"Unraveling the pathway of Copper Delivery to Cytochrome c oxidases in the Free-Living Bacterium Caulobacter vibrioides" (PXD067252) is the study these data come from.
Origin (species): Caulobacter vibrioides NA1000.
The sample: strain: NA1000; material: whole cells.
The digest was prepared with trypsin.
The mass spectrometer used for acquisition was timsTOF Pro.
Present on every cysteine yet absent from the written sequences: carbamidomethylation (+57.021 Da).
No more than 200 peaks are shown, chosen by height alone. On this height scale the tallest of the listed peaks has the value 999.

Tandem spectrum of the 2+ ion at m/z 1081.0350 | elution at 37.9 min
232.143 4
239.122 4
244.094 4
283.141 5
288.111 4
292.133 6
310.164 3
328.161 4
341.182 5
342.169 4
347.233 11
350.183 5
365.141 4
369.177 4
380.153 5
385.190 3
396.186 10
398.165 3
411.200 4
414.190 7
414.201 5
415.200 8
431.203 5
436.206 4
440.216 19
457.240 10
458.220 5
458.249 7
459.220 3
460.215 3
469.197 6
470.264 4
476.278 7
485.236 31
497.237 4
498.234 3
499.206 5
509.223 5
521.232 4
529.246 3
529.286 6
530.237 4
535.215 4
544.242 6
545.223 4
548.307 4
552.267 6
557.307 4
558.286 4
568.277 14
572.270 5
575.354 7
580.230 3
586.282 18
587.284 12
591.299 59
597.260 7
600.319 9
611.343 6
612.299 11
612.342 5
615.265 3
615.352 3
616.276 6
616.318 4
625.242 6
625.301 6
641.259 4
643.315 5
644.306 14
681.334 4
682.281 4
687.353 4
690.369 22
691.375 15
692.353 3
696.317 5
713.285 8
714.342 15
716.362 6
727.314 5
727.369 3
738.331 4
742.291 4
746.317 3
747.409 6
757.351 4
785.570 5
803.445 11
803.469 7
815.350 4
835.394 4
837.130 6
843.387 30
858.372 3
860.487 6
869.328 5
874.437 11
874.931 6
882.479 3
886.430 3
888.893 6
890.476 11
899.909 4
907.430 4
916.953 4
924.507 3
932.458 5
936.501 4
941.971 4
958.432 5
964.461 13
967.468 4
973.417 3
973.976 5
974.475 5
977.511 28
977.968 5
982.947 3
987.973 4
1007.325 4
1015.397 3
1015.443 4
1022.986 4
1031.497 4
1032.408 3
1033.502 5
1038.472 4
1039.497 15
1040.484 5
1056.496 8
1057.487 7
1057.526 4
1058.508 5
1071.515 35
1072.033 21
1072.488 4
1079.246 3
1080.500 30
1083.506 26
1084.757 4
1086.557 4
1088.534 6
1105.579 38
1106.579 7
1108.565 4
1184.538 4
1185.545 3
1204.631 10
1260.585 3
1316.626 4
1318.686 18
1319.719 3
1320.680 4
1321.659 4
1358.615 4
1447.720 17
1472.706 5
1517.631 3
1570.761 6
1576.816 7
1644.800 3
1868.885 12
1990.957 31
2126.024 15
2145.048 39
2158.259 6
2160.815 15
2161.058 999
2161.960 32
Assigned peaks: 347.233 y3 +LSK | 476.278 y4 +E | 591.299 y5 +D | 690.369 y6 +V | 803.445 y7 +L | 890.476 y8 +S | 977.511 y9 +S | 1105.579 y10 +Q | 1204.631 y11 +V | 1318.686 y12 +N | 1447.720 y13 +E | 874.437 y17++ | 967.468 y19++ +AD | 1990.957 y20 +G | 1031.497 y21++ +A | 414.201 b5 | 485.236 b6 +A | 586.282 b7 +T | 643.315 b8 +G | 714.342 b9 +A | 843.387 b10 +E | 1056.496 b12 +NV | 1184.538 b13 +Q | 1358.615 b15 +SS | 1570.761 b17 +LV | 1088.534 y10-NH3 | 1022.986 y21-NH3++ | 396.186 b5-H2O | 568.277 b7-H2O | 625.301 b8-H2O | 1038.472 b12-H2O | 457.240 a6 | 558.286 a7 | 1072.033 p-H2O++ | 2161.058 p | 244.094 int(GAD) | 587.284 b7 isotope | 691.375 y6 isotope | 874.931 y17++ isotope | 1106.579 y10 isotope | 1185.545 b13 isotope
Call: VAGADATGAENVQSSLVDELSK
Chance of being right: 0.99
Other candidates: none in contention
Mods: none | Chemical formula: C89H149N25O37 | Monoisotopic mass: 2160.0546 Da | Error: +0.4 ppm | Cleavages seen: 18 of 21 | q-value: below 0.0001 | Protein match: Flagellar hook-associated protein 1 (flaN, A0A0H3C503) | Position in protein: 187-208 | Organism: Caulobacter vibrioides | Neutral mass: 2160.055 Da